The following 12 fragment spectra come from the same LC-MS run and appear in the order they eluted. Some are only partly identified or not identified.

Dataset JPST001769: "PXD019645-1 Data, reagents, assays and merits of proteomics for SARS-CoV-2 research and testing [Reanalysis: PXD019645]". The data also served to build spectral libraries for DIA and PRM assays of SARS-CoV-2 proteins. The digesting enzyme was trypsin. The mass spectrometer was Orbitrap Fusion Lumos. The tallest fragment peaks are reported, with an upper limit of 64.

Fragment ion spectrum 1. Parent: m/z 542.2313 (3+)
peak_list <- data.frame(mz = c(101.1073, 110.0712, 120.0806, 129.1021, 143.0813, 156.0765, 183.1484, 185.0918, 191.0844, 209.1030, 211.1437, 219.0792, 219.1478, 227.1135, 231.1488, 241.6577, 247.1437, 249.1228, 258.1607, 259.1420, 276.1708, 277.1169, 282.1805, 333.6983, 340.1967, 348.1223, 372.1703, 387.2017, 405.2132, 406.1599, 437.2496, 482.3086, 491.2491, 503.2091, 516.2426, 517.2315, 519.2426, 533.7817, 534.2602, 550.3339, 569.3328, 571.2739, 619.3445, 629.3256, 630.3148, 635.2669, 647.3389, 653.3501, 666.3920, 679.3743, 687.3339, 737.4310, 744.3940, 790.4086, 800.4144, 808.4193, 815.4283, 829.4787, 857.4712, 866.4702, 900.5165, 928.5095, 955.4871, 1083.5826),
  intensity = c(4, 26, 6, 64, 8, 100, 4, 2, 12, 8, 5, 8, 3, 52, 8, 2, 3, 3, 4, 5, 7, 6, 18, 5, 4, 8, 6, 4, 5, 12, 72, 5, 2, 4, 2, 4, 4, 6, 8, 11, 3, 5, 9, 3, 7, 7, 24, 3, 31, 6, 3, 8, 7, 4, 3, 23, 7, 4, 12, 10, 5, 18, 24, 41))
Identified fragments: 635.2669 y5 | 372.1703 b3 +AYH | 503.2091 b4 +M | 129.1021 y1-H2O | 406.1599 y3-NH3 | 571.2739 y5-CH4SO | 101.1073 K immonium | 110.0712 H immonium
Top hit: AYHMVC[Carbamidomethyl]LDPDM[Oxidation]EK [0.90]
Mods: carbamidomethylation on C6 and oxidation on M11
Order taken from the database: A1-H3, V5-D8, P9-K13

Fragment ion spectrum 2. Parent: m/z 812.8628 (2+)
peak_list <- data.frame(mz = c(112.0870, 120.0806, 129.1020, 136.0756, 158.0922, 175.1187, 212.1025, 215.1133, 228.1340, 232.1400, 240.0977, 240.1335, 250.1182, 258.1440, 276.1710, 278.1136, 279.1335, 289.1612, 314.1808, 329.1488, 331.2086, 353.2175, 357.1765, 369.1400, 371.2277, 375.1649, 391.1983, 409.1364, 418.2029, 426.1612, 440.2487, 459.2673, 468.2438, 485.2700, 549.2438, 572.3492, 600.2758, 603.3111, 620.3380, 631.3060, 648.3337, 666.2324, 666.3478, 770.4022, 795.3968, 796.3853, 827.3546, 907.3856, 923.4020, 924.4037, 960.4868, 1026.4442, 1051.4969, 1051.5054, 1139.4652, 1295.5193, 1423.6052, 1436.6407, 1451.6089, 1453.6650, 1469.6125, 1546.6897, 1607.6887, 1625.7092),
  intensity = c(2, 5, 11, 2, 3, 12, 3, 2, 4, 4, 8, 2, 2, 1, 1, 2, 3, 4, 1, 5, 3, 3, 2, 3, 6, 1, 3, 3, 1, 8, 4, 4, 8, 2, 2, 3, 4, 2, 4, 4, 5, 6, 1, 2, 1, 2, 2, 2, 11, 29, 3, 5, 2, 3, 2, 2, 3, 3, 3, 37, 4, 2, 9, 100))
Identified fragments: no ion series assigned
Top hit: unidentified

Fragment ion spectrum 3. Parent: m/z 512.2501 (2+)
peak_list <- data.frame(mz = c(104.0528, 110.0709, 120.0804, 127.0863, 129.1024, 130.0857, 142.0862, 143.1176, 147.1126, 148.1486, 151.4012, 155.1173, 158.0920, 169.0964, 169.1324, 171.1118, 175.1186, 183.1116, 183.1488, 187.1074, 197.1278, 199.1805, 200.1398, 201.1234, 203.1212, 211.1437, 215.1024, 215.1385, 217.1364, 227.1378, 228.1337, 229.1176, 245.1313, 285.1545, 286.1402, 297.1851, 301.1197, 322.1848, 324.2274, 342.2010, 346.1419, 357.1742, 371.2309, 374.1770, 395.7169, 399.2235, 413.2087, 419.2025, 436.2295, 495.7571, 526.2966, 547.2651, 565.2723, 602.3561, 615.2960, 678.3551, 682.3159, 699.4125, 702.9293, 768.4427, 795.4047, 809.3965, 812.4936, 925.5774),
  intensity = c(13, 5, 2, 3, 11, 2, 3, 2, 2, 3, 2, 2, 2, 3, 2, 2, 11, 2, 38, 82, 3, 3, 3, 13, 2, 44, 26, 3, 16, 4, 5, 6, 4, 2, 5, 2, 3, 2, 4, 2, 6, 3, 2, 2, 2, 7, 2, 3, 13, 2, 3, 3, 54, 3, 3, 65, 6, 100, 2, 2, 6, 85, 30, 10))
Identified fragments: 175.1186 y1 +R | 322.1848 y2 +F | 436.2295 y3 +N | 565.2723 y4 +E | 678.3551 y5 +L | 809.3965 y6 +M | 215.1024 b2 +DV | 346.1419 b3 +M | 158.0920 y1-NH3 | 419.2025 y3-NH3 | 547.2651 y4-H2O | 187.1074 a2 | 217.1364 internal ML-CO | 245.1313 internal ML | 357.1742 internal LEN | 374.1770 internal MLE | 104.0528 M immonium | 120.0804 F immonium
Top hit: DVMLENFR [0.99]
Mods: none
Order taken from the database: D1-V2

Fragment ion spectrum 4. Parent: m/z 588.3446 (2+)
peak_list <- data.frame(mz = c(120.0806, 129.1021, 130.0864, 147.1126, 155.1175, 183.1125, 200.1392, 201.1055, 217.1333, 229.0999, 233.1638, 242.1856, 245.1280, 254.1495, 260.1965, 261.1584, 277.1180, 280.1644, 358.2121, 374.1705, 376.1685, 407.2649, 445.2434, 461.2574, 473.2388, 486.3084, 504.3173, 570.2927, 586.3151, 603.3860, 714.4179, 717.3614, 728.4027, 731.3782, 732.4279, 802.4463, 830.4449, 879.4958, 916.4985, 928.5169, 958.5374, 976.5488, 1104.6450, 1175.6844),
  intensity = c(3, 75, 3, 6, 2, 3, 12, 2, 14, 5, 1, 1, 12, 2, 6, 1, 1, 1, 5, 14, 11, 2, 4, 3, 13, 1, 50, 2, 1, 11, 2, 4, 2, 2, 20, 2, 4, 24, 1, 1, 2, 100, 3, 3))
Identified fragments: no ion series assigned
Top hit: not identified

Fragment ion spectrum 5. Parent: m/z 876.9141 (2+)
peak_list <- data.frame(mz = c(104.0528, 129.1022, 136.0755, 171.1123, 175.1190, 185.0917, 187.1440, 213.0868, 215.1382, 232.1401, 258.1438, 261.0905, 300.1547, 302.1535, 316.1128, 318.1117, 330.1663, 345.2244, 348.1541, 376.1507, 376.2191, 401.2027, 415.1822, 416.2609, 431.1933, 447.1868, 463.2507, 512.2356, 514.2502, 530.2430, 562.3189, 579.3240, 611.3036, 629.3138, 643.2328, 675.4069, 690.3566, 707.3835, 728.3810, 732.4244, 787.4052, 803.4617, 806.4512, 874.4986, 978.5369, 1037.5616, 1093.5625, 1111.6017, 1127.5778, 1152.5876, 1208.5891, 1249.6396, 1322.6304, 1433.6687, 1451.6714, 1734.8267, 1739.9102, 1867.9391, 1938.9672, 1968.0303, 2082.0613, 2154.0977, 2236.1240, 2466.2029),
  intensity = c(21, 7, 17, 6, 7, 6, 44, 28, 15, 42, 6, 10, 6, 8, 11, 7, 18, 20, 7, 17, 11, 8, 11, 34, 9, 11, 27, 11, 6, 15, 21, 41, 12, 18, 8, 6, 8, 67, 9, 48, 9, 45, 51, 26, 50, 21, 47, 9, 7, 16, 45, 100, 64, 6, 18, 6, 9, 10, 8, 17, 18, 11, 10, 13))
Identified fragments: 175.1190 y1 +R | 232.1401 y2 +G | 345.2244 y3 +I | 416.2609 y4 +A | 579.3240 y5 +Y | 707.3835 y6 +Q | 806.4512 y7 +V | 978.5369 y9 +TA | 1093.5625 y10 +D | 1208.5891 y11 +D | 1322.6304 y12 +N | 1451.6714 y13 +E | 171.1123 b2 +LG | 302.1535 b3 +M | 431.1933 b4 +E | 690.3566 y6-NH3 | 1433.6687 y13-H2O | 643.2328 b6-NH3 | 261.0905 internal ME | 318.1117 internal GME | 104.0528 M immonium | 136.0755 Y immonium
Top hit: LGMENDDTAVQYAIGR [0.99]
Mods: none
Order taken from the database: L1-G2, T8-A9

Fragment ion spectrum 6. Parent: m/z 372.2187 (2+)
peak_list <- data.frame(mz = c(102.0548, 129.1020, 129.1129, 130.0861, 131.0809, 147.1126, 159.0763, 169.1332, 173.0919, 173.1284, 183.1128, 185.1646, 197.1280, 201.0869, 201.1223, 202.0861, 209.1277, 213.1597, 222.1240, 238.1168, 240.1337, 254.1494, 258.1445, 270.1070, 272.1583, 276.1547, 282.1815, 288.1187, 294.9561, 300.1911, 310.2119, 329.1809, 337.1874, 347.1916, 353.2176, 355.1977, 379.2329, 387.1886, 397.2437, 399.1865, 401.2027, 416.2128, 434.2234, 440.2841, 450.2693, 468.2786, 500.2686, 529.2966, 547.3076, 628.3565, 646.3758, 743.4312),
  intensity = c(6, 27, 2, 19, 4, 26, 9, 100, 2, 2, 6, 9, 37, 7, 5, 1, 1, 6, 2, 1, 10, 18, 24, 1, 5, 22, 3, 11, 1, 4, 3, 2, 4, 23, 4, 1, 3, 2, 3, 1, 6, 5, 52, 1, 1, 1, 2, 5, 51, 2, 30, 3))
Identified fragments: 147.1126 y1 +K | 276.1547 y2 +E | 347.1916 y3 +A | 547.3076 y5 +VT | 646.3758 y6 +V | 197.1280 b2 +PV | 397.2437 b4 +VT | 468.2786 b5 +A | 129.1020 y1-H2O | 130.0861 y1-NH3 | 258.1445 y2-H2O | 329.1809 y3-H2O | 529.2966 y5-H2O | 379.2329 b4-H2O | 450.2693 b5-H2O | 169.1332 a2 | 440.2841 a5 | 743.4312 precursor | 173.0919 internal TA | 173.1284 internal VT-CO | 183.1128 internal VT-H2O | 201.0869 internal AE | 201.1223 internal VT | 254.1494 internal VTA-H2O | 272.1583 internal VTA | 282.1815 internal VVT-H2O | 300.1911 internal VVT | 401.2027 internal VTAE | 102.0548 E immonium
Top hit: PVVTAEK [0.50]; or another sequence or form [0.50]

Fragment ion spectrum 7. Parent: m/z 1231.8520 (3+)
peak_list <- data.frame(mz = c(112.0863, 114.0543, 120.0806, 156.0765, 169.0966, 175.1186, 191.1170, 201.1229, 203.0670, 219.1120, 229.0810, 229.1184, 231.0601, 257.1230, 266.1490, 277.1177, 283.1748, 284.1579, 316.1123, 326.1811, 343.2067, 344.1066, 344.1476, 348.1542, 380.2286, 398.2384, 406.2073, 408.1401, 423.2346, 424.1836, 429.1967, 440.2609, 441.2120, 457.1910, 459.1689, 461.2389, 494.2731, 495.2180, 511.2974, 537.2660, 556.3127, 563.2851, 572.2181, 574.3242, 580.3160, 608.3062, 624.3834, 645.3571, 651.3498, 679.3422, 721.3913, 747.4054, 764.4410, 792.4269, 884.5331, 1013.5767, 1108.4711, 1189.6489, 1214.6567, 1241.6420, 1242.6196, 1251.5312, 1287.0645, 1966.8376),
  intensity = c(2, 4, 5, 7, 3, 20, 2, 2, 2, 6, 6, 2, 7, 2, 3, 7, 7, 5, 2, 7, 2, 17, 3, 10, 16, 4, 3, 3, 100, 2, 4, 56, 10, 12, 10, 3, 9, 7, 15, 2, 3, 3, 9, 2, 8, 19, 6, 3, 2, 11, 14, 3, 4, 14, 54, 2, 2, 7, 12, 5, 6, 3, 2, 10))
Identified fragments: no ion series assigned
Top hit: not identified

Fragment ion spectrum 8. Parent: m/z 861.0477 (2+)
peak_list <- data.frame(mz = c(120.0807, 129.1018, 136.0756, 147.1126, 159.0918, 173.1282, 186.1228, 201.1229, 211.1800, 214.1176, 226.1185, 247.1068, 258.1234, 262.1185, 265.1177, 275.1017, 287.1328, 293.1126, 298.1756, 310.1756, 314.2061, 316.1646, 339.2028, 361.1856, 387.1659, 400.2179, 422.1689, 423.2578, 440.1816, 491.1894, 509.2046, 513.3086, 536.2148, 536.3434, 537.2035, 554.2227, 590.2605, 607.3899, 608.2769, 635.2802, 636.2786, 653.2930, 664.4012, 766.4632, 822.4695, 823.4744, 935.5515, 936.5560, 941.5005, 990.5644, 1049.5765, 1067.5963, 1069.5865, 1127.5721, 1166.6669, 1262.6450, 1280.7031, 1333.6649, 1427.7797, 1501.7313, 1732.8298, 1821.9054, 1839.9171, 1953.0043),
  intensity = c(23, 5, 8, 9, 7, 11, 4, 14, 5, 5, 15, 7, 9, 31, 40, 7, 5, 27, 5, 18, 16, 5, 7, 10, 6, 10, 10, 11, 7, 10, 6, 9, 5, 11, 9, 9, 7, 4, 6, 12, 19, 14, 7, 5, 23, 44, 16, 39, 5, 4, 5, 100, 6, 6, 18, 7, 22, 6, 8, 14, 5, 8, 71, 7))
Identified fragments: no ion series assigned
Top hit: unassigned
Part of the spectrum fits: EYFNVMLGTQLLYK (2+, m/z 859.95): 147.1126 y1 | 293.1126 b2 | 310.1756 y2 | 423.2578 y3 | 440.1816 b3 | 536.3434 y4 | 554.2227 b4 | 653.2930 b5 | 664.4012 y5 | 822.4695 y7 | 935.5515 y8

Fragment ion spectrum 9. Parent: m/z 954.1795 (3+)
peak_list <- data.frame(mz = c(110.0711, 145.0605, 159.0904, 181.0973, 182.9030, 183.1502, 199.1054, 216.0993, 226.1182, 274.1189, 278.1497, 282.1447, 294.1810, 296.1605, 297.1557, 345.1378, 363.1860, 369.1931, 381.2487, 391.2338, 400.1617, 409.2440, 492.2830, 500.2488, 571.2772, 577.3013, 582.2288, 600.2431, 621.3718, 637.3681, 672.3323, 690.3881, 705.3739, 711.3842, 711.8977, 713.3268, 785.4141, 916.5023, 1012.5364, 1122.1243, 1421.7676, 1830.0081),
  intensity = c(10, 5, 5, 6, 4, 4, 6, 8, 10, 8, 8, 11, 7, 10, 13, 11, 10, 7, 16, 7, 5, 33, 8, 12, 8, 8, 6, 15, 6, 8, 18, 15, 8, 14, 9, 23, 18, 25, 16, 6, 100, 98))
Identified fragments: no ion series assigned
Top hit: no reliable match

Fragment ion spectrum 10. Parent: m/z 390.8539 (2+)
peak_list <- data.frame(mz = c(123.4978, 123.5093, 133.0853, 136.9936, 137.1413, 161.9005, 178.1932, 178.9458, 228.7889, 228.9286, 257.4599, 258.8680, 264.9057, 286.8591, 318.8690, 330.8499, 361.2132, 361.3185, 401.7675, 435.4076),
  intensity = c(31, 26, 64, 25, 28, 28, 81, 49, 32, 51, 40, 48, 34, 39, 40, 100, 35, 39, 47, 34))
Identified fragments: no ion series assigned
Top hit: no peptide assigned

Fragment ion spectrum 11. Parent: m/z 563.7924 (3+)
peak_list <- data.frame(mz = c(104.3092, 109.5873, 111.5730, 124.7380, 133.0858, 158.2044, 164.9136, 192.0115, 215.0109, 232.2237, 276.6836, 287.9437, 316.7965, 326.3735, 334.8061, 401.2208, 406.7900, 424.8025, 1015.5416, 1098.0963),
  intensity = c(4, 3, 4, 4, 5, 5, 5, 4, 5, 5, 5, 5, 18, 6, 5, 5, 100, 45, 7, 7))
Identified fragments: no ion series assigned
Top hit: unknown

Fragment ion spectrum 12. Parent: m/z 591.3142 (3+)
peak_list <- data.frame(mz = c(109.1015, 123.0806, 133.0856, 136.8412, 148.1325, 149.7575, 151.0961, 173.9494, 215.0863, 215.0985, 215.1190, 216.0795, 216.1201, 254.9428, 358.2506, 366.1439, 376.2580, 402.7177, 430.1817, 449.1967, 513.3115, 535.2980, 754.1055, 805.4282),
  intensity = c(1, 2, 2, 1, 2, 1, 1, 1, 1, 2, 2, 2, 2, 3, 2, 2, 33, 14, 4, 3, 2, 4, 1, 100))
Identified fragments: no ion series assigned
Top hit: no reliable match